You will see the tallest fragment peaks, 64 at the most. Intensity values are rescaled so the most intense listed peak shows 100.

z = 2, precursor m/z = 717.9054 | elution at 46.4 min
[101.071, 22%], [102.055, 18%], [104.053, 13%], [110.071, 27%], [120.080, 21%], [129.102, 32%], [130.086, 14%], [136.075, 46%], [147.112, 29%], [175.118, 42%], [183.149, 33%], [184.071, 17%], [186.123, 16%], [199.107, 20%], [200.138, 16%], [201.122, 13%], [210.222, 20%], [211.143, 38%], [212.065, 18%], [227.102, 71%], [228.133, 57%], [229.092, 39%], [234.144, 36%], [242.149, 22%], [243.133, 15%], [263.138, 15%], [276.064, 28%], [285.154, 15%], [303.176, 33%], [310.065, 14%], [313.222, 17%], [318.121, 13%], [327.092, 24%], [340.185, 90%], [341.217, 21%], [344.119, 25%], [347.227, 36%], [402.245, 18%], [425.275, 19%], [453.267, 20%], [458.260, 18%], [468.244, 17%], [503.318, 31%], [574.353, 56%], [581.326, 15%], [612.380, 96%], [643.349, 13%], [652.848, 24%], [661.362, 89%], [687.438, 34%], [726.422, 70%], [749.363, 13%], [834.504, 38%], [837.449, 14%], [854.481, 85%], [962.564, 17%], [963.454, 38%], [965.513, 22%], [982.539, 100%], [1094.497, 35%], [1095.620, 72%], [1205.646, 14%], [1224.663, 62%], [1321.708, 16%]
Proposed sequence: LPELQQNPLVQR 99%
Mods: none; Matched intensity: 60%; Cleavages seen: 10 of 11; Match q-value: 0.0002; Observed mass: 1433.796 Da; Specificity: one end was not made by the enzyme; Residues whose order the peaks leave open: P8-L9
Identified fragments: {"175.118": "y1", "303.176": "y2", "402.245": "y3", "612.380": "y5", "726.422": "y6", "854.481": "y7", "982.539": "y8", "1095.620": "y9", "1224.663": "y10", "1321.708": "y11", "661.362": "y11^2+", "211.143": "b2", "340.185": "b3", "453.267": "b4", "581.326": "b5", "837.449": "y7-NH3", "965.513": "y8-NH3", "652.848": "y11-NH3^2+", "183.149": "a2", "425.275": "a4", "199.107": "internal-PE-CO", "200.138": "internal-VQ-CO", "227.102": "internal-PE", "228.133": "internal-VQ", "242.149": "internal-LQ", "243.133": "internal-EL", "341.217": "internal-LVQ", "468.244": "internal-PELQ", "101.071": "imm(Q)", "102.055": "imm(E)"}

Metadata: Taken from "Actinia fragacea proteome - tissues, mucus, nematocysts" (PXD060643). The biological material was derived from Actinia fragacea. Recorded for this sample: extract: SDT buffer protein extract, trypsin digest. Enzyme used for proteolysis: trypsin. MS instrument: Q Exactive HF.